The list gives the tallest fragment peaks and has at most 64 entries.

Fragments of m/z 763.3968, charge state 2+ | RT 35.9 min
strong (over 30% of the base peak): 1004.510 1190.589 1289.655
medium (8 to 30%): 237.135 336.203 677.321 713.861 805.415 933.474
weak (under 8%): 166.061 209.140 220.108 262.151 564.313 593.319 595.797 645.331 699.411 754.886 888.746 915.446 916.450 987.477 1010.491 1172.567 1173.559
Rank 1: VHVWAQKGTQESR
ID confidence: 99%
Competing matches: none in contention
PTMs: none
Formula: C66H104N22O20
Calculated mass: 1524.7797 Da
Matched intensity: 94%
Backbone bonds with an ion: 8 of 12
From protein: Tenascin-N (Tnn, Q80Z71)
Position in protein: 685-697
Taxon: Mus musculus
Assignments:
  262.151 y2
  677.321 y6
  805.415 y7
  933.474 y8
  1004.510 y9
  1190.589 y10
  595.797 y10++
  1289.655 y11
  645.331 y11++
  713.861 y12++
  237.135 b2
  336.203 b3
  593.319 b5
  916.450 y8-NH3
  987.477 y9-NH3
  1173.559 y10-NH3
  209.140 a2
  754.886 prec-NH3++

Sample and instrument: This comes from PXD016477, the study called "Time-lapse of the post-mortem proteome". The sample material stems from Mus musculus. Recorded for this sample: strain: CBB6F1; material: mandible (dentary); genotype: wild type; treatment: post-mortem at 21 °C; time: 24 h post-mortem. Cleaved with trypsin. Spectra from Q Exactive.